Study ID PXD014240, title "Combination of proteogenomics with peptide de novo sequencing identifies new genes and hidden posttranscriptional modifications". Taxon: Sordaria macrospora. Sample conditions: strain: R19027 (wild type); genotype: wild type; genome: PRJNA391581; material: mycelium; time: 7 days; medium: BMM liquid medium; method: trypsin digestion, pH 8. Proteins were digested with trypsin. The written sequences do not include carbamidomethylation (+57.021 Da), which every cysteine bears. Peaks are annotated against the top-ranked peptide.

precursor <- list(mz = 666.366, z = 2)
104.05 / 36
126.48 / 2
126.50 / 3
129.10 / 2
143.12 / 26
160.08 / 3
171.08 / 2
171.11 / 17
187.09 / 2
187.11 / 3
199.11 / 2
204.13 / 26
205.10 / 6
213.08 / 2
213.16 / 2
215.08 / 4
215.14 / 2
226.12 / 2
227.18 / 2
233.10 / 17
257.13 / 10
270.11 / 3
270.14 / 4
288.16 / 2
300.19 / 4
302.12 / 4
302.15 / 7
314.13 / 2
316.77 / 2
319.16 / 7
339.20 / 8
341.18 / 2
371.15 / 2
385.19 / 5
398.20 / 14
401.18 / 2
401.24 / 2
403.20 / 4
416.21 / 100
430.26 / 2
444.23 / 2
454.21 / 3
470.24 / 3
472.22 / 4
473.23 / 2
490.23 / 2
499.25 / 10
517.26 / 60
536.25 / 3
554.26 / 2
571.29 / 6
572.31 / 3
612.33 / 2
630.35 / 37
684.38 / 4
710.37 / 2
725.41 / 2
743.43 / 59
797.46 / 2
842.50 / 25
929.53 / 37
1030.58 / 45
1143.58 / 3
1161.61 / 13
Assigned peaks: y(1)-H2O (129.10), a(2) (143.12), b(2) (171.11), y(2)-NH3 (187.11), internal-TP (199.11), y(2) (204.13), internal-MT-CO (205.10), internal-VL (213.16), internal-MT-H2O (215.08), internal-IT (215.14), internal-LI (227.18), internal-MT (233.10), internal-PDG (270.11), internal-TSV-H2O (270.14), internal-TSV (288.16), internal-SVL (300.19), b(3) (302.15), internal-TPD (314.13), y(3) (319.16), internal-TPDG (371.15), b(4)-H2O (385.19), y(4)-H2O (398.20), internal-TSVL (401.24), b(4) (403.20), y(4) (416.21), b(5)-H2O (472.22), b(5) (490.23), y(5)-H2O (499.25), y(5) (517.26), b(6)-H2O (571.29), y(11)-H2O++ (572.31), y(6)-H2O (612.33), y(6) (630.35), b(7)-H2O (684.38), y(7)-H2O (725.41), y(7) (743.43), b(8)-H2O (797.46), y(8) (842.50), y(9) (929.53), y(10) (1030.58), y(11) (1161.61)
Candidate: GLMTSVLITPDGK - 99%
Modifications: none; Chemical formula: C58H102N14O19S; Matched intensity: 85%; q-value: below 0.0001; Neutral mass: 1330.717 Da